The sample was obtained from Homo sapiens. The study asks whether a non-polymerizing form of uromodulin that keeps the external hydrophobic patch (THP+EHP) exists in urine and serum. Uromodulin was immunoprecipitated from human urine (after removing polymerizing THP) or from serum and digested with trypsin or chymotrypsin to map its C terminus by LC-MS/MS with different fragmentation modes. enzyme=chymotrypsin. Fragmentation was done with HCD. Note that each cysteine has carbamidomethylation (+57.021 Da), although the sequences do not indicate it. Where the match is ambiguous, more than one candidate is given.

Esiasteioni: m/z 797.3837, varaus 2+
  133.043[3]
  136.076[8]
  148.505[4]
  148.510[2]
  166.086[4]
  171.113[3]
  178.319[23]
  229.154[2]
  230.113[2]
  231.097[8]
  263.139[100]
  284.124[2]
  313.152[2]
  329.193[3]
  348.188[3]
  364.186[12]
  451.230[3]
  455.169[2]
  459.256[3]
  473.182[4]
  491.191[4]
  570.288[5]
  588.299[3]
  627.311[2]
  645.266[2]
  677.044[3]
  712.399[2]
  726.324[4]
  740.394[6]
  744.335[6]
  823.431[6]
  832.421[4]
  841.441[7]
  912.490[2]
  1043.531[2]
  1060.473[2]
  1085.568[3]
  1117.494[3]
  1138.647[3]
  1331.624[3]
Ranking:
1) ATTGCPGVSTQGLTPF [99%]
Modified residues: only the fixed ones
Cleavages seen: 8 of 15
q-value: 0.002
From protein: IgGFc-binding protein (FCGBP, Q9Y6R7)
Organism: Homo sapiens
Neutral mass: 1592.753 Da
Order not shown by the fragments: A1-C5, P6-G7, S9-Q11
Marked peaks: 133.04 [immonium C(cam)], 166.09 [y1], 171.11 [int(GL)], 230.11 [int(TQ)], 263.14 [y2], 313.15 [b4-H2O], 364.19 [y3], 459.26 [y4-H2O], 473.18 [b5-H2O], 491.19 [b5], 570.29 [int(PGVSTQ)], 645.27 [b7], 726.32 [b8-H2O], 744.34 [b8], 832.42 [y8-H2O], 1060.47 [b11], 1085.57 [y11-H2O], 1117.49 [b12], 1331.62 [b14]